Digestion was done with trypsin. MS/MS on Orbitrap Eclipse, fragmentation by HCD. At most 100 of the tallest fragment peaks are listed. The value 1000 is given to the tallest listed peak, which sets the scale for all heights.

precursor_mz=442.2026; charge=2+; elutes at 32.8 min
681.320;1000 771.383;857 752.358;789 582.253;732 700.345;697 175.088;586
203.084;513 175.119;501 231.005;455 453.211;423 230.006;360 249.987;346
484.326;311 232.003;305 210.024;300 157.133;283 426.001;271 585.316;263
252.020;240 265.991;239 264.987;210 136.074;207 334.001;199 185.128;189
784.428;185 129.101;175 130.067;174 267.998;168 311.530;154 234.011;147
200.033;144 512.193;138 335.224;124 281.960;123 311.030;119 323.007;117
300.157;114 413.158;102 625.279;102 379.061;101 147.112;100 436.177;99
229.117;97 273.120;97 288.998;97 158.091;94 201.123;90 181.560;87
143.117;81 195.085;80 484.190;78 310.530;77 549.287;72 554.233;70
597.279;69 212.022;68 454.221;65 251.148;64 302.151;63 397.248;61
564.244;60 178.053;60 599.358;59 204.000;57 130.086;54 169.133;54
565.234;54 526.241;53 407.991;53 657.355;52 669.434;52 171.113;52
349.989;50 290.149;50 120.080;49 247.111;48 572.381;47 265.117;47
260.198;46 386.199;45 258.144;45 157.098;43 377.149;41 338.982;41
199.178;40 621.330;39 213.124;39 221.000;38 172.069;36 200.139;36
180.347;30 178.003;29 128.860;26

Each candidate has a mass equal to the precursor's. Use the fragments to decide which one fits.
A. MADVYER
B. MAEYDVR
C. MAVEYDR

C
Counting the matched b and y ions gives 4 for A, 4 for B and 8 for C.

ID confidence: near certain, 99%
Matched peaks: immonium Y = 136.074, y1-NH3+ = 158.091, a2+ = 175.088, y1+ = 175.119, b2+ = 203.084, y2-NH3+ = 273.120, y2+ = 290.149, b3+ = 302.151, y3-NH3+ = 436.177, y3+ = 453.211, y4-H2O+ = 564.244, y4-NH3+ = 565.234, y4+ = 582.253, y5+ = 681.320, y6+ = 752.358
Likely co-fragmented peptide: IADMGHLK [z=2] - y1+ = 147.112, b2+ = 185.128, y2+ = 260.198, b3+ = 300.157, y5+ = 585.316, b6+ = 625.279, y6+ = 700.345, y7+ = 771.383